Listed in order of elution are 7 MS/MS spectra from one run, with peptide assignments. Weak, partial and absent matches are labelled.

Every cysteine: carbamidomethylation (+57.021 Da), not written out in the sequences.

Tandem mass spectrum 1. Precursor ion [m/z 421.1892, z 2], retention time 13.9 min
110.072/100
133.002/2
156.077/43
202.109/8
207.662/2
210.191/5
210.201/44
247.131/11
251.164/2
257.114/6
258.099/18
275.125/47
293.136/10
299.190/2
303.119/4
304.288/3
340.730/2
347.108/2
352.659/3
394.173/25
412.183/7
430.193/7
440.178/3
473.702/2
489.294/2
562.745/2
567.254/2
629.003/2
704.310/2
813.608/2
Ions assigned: none
First choice: unknown

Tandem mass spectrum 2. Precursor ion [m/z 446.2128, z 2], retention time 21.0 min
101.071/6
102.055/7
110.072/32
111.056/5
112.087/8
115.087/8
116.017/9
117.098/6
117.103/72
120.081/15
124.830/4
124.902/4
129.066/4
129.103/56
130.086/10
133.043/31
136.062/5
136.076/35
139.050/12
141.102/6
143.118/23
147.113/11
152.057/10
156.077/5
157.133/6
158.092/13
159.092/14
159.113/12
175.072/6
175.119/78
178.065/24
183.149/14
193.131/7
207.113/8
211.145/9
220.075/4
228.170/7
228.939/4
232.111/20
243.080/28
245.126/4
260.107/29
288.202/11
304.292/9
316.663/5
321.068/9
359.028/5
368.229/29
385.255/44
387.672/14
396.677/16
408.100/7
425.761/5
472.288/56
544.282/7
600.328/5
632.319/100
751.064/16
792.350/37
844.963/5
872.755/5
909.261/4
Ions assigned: none
First choice: not identified

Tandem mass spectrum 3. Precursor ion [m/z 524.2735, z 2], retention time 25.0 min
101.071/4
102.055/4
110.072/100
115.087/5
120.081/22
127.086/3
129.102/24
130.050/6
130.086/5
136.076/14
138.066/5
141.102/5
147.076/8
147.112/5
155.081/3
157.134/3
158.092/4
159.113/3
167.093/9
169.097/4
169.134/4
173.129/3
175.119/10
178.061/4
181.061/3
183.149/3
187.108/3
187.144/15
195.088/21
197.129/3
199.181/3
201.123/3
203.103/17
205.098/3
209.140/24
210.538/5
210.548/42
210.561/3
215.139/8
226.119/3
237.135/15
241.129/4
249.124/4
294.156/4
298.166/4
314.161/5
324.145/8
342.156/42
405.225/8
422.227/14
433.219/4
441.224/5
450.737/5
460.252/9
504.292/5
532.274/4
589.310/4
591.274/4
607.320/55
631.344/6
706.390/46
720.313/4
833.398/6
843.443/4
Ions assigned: none
First choice: none found

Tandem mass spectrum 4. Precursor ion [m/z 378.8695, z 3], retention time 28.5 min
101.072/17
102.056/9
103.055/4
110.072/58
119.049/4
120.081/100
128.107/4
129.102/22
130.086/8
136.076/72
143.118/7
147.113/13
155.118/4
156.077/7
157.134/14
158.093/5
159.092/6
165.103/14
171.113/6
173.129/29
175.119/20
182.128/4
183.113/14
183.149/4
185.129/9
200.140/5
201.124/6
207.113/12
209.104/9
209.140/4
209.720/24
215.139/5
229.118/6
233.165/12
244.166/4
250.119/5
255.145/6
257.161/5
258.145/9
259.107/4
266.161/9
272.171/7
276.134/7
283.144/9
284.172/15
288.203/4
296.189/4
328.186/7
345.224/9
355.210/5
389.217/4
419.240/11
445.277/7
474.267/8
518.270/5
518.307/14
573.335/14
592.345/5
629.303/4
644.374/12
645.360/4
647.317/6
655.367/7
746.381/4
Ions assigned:
- 147.113: y(1) +K
- 284.172: y(2) +H
- 355.210: y(3) +A
- 518.270: y(4) +Y
- 647.317: y(5) +E
- 746.381: y(6) +V
- 389.217: b(3) +LFQ
- 129.102: y(1)-H2O
- 130.086: y(1)-NH3
- 266.161: y(2)-H2O
- 629.303: y(5)-H2O
- 233.165: a(2)
- 201.124: int. VE-CO
- 209.104: int. AH
- 229.118: int. VE
- 276.134: int. FQ
- 101.072: immonium Q
- 102.056: immonium E
- 110.072: immonium H
- 120.081: immonium F
- 136.076: immonium Y
First choice: LFQVEYAHK
Confidence: 0.95

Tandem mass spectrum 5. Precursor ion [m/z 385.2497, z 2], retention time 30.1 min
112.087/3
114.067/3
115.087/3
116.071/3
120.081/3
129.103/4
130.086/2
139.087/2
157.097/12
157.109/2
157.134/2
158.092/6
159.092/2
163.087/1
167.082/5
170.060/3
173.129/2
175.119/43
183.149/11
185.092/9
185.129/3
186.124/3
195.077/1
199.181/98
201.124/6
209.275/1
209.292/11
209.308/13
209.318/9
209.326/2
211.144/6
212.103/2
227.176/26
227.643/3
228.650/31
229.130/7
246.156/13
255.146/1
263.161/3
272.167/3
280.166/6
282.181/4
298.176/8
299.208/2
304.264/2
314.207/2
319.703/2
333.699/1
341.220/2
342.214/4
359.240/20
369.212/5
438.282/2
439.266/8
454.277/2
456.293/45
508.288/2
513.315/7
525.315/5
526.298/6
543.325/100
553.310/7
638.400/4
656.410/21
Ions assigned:
- 175.119: y(1) +R
- 456.293: y(4) +IAP
- 228.650: y(4)^2
- 543.325: y(5) +S
- 656.410: y(6) +L
- 227.176: b(2) +IL
- 314.207: b(3) +S
- 157.109: y(1)-H2O
- 158.092: y(1)-NH3
- 255.146: y(2)-NH3
- 438.282: y(4)-H2O
- 439.266: y(4)-NH3
- 525.315: y(5)-H2O
- 526.298: y(5)-NH3
- 263.161: y(5)-H2O^2
- 638.400: y(6)-H2O
- 319.703: y(6)-H2O^2
- 199.181: a(2)
- 157.134: int. IA-CO
- 173.129: int. LS-CO
- 185.129: int. IA
- 201.124: int. LS
- 282.181: int. IAP
- 369.212: int. SIAP
- 112.087: immonium R-NH3
First choice: ILSIAPR
Confidence: 0.40
Other contenders: LLSLAPR [0.40]

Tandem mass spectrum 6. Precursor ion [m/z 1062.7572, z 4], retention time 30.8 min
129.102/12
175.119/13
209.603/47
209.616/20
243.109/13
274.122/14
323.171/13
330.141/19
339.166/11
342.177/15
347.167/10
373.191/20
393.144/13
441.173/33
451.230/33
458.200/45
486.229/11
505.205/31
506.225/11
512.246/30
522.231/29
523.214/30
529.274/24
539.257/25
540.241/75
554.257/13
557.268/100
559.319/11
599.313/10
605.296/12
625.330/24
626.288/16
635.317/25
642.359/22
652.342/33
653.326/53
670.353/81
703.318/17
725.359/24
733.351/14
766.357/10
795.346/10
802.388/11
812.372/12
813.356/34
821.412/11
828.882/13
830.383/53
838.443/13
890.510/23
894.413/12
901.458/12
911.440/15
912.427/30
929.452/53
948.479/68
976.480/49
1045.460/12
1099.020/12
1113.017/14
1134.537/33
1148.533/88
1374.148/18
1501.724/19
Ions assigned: none
First choice: unidentified

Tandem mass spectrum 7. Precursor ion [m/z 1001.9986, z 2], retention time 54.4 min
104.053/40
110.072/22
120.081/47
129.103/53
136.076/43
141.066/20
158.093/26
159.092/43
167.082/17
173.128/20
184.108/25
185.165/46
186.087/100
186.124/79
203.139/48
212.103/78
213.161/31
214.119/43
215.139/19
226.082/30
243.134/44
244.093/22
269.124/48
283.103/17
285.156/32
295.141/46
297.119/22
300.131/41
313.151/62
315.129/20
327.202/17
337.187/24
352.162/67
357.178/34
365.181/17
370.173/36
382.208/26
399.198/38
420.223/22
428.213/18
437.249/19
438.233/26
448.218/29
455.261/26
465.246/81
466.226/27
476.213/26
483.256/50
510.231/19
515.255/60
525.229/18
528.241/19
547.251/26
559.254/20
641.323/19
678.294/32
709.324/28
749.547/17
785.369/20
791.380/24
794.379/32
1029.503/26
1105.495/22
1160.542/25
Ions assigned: none
First choice: no confident match

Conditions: Sampled organism(s): Macrostomum lignano. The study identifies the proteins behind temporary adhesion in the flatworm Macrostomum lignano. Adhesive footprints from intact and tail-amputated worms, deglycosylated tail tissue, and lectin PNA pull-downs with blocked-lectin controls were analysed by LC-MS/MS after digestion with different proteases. Footprint, tail tissue or PNA pull-down proteins reduced (DTT), alkylated (iodoacetamide), digested with trypsin, chymotrypsin, V8, LysC or LysN, ZipTip C18 cleanup; nano-HPLC C18 column coupled to Q Exactive. Experimental condition: strain: DV1. The digest was prepared with trypsin. The instrument was Q Exactive, and the fragmentation method was HCD.